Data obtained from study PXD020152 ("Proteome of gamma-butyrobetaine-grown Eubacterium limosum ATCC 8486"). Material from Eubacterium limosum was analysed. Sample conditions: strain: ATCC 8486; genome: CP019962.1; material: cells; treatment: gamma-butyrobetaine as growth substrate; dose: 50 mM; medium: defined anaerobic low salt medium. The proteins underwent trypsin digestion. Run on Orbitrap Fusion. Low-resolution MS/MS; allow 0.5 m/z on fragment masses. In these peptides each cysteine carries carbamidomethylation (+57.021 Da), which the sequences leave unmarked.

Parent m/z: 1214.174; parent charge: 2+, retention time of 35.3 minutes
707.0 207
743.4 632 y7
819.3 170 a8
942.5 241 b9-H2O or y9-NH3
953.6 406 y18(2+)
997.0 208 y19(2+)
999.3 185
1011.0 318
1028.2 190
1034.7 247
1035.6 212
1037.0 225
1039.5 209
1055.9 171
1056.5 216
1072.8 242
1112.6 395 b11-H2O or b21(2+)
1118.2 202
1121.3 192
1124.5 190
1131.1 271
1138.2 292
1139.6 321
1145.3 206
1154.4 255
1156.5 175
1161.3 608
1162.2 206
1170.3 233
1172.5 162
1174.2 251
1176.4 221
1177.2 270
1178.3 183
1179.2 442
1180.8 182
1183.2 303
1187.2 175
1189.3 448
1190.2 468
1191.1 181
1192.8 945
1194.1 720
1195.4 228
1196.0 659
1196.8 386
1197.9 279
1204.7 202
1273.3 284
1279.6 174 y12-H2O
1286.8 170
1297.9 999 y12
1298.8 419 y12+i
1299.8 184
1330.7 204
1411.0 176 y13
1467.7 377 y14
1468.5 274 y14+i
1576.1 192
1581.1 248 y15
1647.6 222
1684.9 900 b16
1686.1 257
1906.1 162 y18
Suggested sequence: GYLTSPEVLGIPLKTDPLVTEGK
Assignment confidence: 0.90
PTMs: none
Chemical formula: C111H183N25O35
Calculated monoisotopic mass: 2426.3308 Da
Matched intensity: 30%
Backbone bonds with an ion: 7 of 22
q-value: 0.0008
Observed mass: 2426.333 Da
Order not fixed by the main ion series: G1-T4, P6-V8, P12-D16, P17-K23